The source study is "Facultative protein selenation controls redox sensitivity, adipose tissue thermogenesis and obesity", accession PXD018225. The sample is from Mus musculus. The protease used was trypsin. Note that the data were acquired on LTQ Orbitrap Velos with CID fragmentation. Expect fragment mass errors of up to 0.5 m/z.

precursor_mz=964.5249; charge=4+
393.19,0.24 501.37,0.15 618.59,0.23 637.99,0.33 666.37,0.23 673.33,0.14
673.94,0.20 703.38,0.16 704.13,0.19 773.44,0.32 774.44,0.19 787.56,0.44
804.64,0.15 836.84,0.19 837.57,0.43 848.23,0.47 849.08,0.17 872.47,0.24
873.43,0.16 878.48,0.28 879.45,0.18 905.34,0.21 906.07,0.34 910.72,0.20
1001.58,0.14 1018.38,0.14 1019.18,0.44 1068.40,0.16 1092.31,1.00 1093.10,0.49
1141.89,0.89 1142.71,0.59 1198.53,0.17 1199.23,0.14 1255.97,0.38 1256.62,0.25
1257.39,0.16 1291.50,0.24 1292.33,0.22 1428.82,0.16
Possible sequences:
* [+229.1629]-YPPSVVESDAADIVFLIDSSDAVK[+229.1629]PDGIAHIR [very strong, 99%]
PTMs: a TMT 6/10/11-plex tag on the N-terminus and a TMT 6/10/11-plex tag on K24 | Formula: C168[13C]8H278N40[15N]2O54 | Mass error: +5.1 ppm | Share of listed intensity explained: 66% | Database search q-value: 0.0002 | Protein match: Collagen alpha-3(VI) chain (Col6a3, E9PWQ3) | Protein positions: 1422-1453 | Protein's organism: Mus musculus | Measured neutral mass: 3854.070 Da | Stretches of unproven order: P2-V5, S8-A10, L16-D18, S20-D21, A22-V23, P25-D26, G27-R32
Peak identities:
393.19 b1
501.37 b7++
618.59 y9++
637.99 b10++
666.37 y6
673.33 b11++ or y17-H2O+++
703.38 y11++
773.44 b5
774.44 b5 isotope
787.56 b13++
804.64 y13++
837.57 y21+++
848.23 y14++
872.47 b6
873.43 b6 isotope
878.48 y8
879.45 y8 isotope
1001.58 b7
1018.38 y17++
1092.31 y18++
1141.89 y19++
1198.53 y20++
1255.97 y21++
1256.62 b10-H2O
1291.50 y22++